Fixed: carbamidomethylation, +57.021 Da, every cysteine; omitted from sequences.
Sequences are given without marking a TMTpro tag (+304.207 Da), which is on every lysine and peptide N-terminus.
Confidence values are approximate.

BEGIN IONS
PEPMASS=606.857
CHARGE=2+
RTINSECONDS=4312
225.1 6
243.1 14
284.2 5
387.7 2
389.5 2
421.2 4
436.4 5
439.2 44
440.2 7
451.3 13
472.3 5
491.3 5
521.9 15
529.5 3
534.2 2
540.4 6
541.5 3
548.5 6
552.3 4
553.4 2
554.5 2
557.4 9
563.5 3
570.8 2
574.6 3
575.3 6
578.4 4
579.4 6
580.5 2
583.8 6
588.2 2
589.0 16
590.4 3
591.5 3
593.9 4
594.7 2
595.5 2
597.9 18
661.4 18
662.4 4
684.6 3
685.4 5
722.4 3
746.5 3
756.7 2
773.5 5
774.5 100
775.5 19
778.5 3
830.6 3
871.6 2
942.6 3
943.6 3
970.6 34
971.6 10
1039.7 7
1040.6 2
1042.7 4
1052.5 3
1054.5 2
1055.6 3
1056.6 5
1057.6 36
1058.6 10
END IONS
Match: WGLLPVSH (confident, 99%)
PTMs: only the fixed ones
Calculated mass: 1211.6987 Da
Backbone bonds with an ion: 6 of 7
Observed mass: 1211.699 Da
Assignments:
y2: 243.1
y4: 439.2
y5: 552.3
y7: 722.4
b1: 491.3
b3: 661.4
b4: 774.5
b5: 871.6
b6: 970.6
b7: 1057.6
y2-H2O: 225.1
y4-H2O: 421.2
y5-H2O: 534.2
b7-H2O: 1039.7
a4: 746.5
a6: 942.6
precursor-H2O²⁺: 597.9
y4 isotope: 440.2
y5 isotope: 553.4
b3 isotope: 662.4
b4 isotope: 775.5
b6 isotope: 971.6
b7-H2O isotope: 1040.6
b7 isotope: 1058.6

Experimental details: The biological source of the sample is Homo sapiens. Recorded for this sample: material: retina (macular punch inferior to fovea); mixed in multiplex: post-mortem interval 12 h and 18 h, 7 donors; fraction: high pH fraction 32% acetonitrile. The protease here was trypsin. Setup: Orbitrap Eclipse, CID. Fragment tolerance: 0.5 m/z.